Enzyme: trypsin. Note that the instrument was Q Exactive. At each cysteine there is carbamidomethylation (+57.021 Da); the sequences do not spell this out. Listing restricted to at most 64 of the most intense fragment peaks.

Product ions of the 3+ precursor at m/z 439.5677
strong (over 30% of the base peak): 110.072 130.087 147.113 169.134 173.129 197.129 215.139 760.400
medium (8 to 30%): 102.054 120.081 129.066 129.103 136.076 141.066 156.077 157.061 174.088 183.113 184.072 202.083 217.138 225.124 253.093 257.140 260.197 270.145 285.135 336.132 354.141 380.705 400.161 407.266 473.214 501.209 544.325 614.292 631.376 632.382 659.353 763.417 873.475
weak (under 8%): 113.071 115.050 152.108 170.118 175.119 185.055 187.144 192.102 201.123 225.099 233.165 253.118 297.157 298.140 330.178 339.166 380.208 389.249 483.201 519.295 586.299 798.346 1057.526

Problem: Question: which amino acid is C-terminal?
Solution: K = lysine.

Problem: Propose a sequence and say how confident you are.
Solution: ELNSLTDHFIK (0.99)

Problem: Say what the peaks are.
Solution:
102.05 a1
110.07 H immonium
120.08 F immonium
129.10 y1-H2O
130.09 y1-NH3
147.11 y1
215.14 a2
225.12 b2-H2O
260.20 y2
330.18 y5²⁺
336.13 int. TDH-H2O
339.17 b3-H2O
354.14 int. TDH
380.71 y6²⁺
400.16 int. DHF
407.27 y3
501.21 int. TDHF
544.33 y4
659.35 y5
760.40 y6
1057.53 y9-NH3

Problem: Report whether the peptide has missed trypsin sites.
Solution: No, none.

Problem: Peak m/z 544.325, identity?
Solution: That peak, m/z 544.325, is y4: the last 4 residues (HFIK), charge 1+.